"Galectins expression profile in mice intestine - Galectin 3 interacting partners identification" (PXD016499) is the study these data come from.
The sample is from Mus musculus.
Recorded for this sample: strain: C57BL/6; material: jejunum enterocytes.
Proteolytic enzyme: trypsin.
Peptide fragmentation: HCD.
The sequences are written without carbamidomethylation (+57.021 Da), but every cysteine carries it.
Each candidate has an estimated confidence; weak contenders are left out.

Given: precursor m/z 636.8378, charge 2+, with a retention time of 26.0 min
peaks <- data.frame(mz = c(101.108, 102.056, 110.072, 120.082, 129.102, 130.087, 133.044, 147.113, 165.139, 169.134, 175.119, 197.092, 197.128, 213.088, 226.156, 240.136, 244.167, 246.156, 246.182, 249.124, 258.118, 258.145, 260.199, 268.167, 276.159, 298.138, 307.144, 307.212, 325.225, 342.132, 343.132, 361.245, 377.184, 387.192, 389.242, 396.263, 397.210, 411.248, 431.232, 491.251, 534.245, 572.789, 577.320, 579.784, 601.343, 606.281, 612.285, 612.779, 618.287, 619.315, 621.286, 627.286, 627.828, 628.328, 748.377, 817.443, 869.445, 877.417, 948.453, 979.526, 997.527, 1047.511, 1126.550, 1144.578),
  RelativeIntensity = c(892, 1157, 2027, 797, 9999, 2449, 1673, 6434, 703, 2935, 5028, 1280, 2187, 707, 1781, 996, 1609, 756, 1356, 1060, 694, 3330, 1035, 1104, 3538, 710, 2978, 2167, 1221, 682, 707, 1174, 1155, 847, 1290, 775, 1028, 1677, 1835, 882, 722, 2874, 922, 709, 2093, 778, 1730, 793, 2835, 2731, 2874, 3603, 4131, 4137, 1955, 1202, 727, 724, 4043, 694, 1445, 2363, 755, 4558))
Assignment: KPVAELTEEEK
Est. probability: 99%
Other candidates: none in contention
Mods: none
Formula: C55H93N13O21
Calculated mass: 1271.6609 Da
Matched intensity: 57%
Backbone bonds with an ion: 8 of 10
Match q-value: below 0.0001
Measured neutral mass: 1271.661 Da
Identified fragments: {"101.11": "a1", "102.06": "immonium E", "129.10": "y1-H2O", "130.09": "y1-NH3", "147.11": "y1", "169.13": "internal PV-CO", "197.13": "internal PV", "226.16": "b2", "258.15": "y2-H2O", "268.17": "internal PVA", "276.16": "y2", "307.21": "b3-H2O", "325.23": "b3", "387.19": "y3-H2O", "396.26": "b4", "397.21": "internal PVAE", "534.25": "y4", "572.79": "y10²⁺", "627.83": "parent-H2O²⁺", "628.33": "parent-NH3²⁺", "748.38": "y6", "877.42": "y7", "948.45": "y8", "979.53": "b9-H2O", "997.53": "b9", "1047.51": "y9", "1126.55": "b10", "1144.58": "y10"}